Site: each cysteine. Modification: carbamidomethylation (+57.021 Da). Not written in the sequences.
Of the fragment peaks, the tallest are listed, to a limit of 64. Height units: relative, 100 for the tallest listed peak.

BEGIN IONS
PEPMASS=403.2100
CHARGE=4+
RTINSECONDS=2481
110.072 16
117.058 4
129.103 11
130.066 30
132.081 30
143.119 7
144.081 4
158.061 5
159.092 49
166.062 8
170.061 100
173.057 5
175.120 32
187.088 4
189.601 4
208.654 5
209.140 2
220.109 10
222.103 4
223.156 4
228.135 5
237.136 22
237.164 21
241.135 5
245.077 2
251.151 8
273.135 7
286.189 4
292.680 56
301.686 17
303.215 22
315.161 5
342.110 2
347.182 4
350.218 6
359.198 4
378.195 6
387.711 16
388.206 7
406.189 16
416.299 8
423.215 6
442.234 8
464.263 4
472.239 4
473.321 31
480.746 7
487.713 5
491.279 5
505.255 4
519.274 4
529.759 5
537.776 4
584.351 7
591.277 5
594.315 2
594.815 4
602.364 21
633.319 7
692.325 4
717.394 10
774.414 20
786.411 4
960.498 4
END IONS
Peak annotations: 175.120 [y1]; 303.215 [y2]; 416.299 [y3]; 208.654 [y3++]; 473.321 [y4]; 237.164 [y4++]; 602.364 [y5]; 301.686 [y5++]; 717.394 [y6]; 359.198 [y6++]; 774.414 [y7]; 387.711 [y7++]; 960.498 [y8]; 480.746 [y8++]; 537.776 [y9++]; 594.315 [y10++]; 442.234 [y11+++]; 423.215 [b3]; 286.189 [y2-NH3]; 584.351 [y5-H2O]; 292.680 [y5-H2O++]; 472.239 [y8-NH3++]; 633.319 [b5-NH3]; 173.057 [int GD]; 209.140 [int VH-CO]; 223.156 [int HL-CO]; 228.135 [int LN]; 237.136 [int VH]; 245.077 [int DE]; 251.151 [int HL]; 350.218 [int VHL]; 464.263 [int VHLN]; 110.072 [H immonium]; 159.092 [W immonium]
Peptide call: WVHLNWGDEGLKR
Confidence in the match: 0.90
Modifications: none
Molecular formula: C74H108N22O19
Intensity explained: 59%
Taxon: Homo sapiens
Neutral mass: 1608.811 Da
Stretches of unproven order: W1-V2

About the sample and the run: The analysed material came from Homo sapiens. The peptides result from digestion with trypsin. The fragments were produced by HCD.